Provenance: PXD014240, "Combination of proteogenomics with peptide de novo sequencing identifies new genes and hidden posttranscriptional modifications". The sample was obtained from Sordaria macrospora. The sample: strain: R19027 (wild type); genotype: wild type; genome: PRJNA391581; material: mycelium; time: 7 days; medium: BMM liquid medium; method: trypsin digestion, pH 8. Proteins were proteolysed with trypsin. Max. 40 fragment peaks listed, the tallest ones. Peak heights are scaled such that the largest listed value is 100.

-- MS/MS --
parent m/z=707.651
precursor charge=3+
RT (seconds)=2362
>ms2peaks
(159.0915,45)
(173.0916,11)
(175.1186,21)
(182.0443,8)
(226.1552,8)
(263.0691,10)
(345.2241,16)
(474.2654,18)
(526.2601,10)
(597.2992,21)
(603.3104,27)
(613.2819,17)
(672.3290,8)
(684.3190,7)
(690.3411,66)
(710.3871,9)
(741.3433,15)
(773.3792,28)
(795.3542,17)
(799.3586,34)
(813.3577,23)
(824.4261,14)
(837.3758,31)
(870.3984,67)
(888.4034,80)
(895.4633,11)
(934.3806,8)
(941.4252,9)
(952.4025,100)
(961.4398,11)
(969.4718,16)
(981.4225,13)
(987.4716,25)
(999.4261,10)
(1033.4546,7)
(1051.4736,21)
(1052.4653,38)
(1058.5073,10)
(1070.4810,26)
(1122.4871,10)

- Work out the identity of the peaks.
  y1 175.1186
y3 345.2241
y4 474.2654
y5 603.3104
y6 690.3411
y7 837.3758
y8 952.4025
y9 1051.4736
b6 684.3190
b7 813.3577
b9 1070.4810
y6-H2O 672.3290
y7-CH4SO 773.3792
y8-CH4SO 888.4034
y9-CH4SO 987.4716
y9-H2O 1033.4546
y10-CH4SO 1058.5073
b7-H2O 795.3542
b8-H2O 981.4225
b9-H2O 1052.4653
a2 173.0916
int(PK) 226.1552
int(DM[Oxidation]) 263.0691
int(PKEEE) 613.2819
int(PKEEEW) 799.3586
imm(W) 159.0915

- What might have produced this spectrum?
  EAPKEEEWAVDM[Oxidation]SEEAVR [confident, 99%]
Likely interfering peptide: LGADHPSTLTSM[Oxidation]ANLASTYR, charge 3, m/z 708.01; its peaks: y4 526.2601, y5 597.2992, y6 710.3871, y7 824.4261, y8 895.4633